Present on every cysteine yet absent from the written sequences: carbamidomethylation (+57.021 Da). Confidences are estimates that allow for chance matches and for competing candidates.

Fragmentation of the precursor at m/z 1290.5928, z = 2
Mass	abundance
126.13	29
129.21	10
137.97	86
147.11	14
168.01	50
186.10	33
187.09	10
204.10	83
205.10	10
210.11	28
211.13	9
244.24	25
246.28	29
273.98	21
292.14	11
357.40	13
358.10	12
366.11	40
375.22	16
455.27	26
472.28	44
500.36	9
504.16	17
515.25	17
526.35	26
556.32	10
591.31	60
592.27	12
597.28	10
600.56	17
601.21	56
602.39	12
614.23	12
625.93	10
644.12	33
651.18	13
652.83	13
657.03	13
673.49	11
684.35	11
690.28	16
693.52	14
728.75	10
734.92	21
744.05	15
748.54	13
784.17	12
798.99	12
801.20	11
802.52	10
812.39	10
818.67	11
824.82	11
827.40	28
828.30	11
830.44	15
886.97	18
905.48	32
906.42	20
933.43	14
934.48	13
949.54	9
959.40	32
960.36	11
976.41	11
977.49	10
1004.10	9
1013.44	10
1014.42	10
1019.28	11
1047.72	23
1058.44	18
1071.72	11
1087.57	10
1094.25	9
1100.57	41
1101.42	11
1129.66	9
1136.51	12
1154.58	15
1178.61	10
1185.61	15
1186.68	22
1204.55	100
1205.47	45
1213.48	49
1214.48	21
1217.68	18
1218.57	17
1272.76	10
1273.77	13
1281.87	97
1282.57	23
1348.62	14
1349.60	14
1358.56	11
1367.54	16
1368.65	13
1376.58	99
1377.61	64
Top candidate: ERADEPQ[+0.9840]WSLYPSDSQVSEEVK
Assignment confidence: strong
Also possible: nothing close
Modifications: deamidation on Q7
Calculated mass: 2579.1664 Da
Matched intensity: 45%
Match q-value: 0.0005
Source protein: Secretogranin-1 (CHGB, P05060)
Protein positions: 132-153
Protein's organism: Homo sapiens
Fragment annotation: y1 (147.11) | y2 (246.28) | y3 (375.22) | y4 (504.16) | y5 (591.31) | y6 (690.28) | y8 (905.48) | y11 (1204.55) | y12 (1367.54) | y12++ (684.35) | b4 (472.28) | b5 (601.21) | b7 (827.40) | b8 (1013.44) | b9 (1100.57) | b10 (1213.48) | b11 (1376.58) | b4-NH3 (455.27) | b11-H2O (1358.56) | a10 (1185.61) | precursor-H2O++ (1281.87) | y5 iso1 (592.27) | b5 iso1 (602.39) | b7 iso1 (828.30) | y8 iso1 (906.42) | b9 iso1 (1101.42) | y11 iso1 (1205.47) | b10 iso1 (1214.48) | y12 iso1 (1368.65) | b11 iso1 (1377.61)

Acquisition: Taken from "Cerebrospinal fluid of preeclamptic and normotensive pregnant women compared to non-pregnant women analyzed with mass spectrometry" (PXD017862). Biological source: Homo sapiens. Sample details: material: cerebrospinal fluid; clinical group: non-pregnant. Peptides were generated by digestion with trypsin. Spectra were acquired by HCD fragmentation; the instrument was Orbitrap Fusion Lumos. Fragments were measured at unit resolution, so match them within 0.5 m/z.